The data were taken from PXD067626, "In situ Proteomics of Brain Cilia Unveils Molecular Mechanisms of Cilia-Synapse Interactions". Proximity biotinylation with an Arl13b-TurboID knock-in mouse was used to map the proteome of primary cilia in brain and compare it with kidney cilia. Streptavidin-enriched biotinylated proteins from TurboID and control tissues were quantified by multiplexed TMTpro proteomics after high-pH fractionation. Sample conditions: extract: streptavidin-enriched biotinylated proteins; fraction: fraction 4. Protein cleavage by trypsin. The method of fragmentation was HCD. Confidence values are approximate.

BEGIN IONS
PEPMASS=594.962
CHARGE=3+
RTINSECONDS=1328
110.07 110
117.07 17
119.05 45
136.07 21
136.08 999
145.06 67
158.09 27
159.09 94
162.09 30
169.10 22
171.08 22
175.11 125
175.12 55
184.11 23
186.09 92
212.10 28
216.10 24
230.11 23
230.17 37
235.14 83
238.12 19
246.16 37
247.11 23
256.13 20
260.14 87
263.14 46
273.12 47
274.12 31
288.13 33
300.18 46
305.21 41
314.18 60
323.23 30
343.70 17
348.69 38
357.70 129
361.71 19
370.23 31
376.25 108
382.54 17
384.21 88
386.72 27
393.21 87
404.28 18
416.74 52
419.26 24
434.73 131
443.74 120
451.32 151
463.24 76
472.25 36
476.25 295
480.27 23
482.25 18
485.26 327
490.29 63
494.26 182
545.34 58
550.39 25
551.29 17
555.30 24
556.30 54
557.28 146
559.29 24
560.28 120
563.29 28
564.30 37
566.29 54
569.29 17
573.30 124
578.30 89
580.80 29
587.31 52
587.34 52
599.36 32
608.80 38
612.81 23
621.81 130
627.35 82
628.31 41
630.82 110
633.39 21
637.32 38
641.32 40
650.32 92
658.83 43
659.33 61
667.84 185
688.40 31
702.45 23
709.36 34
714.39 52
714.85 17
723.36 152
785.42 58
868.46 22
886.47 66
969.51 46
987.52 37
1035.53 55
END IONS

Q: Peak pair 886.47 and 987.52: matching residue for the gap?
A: The residue matching the gap of 101.05 is threonine (T), residue mass 101.05.

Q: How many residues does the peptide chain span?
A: It contains 14 residues.

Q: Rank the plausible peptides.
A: (+304.21)-NAHSATTWSGQYVG
Confidence: 0.99
Close rivals: none

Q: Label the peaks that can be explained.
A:
mz,ion
175.11,y2
419.26,b1
490.29,b2
627.35,b3
314.18,b3^2
357.70,b4^2
785.42,b5
393.21,b5^2
886.47,b6
443.74,b6^2
987.52,b7
494.26,b7^2
587.31,b8^2
630.82,b9^2
659.33,b10^2
723.36,b11^2
348.69,b4-H2O^2
384.21,b5-H2O^2
868.46,b6-H2O
434.73,b6-H2O^2
969.51,b7-H2O
485.26,b7-H2O^2
578.30,b8-H2O^2
621.81,b9-H2O^2
650.32,b10-H2O^2
599.36,a3
117.07,internal SG-CO
145.06,internal SG
158.09,internal GQ-CO
186.09,internal GQ
235.14,internal YV-CO
260.14,internal TW-CO
263.14,internal YV
273.12,internal SGQ
274.12,internal WS
288.13,internal TW
110.07,immonium H
136.08,immonium Y
159.09,immonium W
305.21,tag ion

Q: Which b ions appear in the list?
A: b1, b2, b3, b4, b5, b6, b7, b8, b9, b10 and b11.

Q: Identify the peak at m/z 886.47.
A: m/z 886.47 is b6: the first 6 residues (NAHSAT), charge 1+.

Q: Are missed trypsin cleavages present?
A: Missed cleavages: none.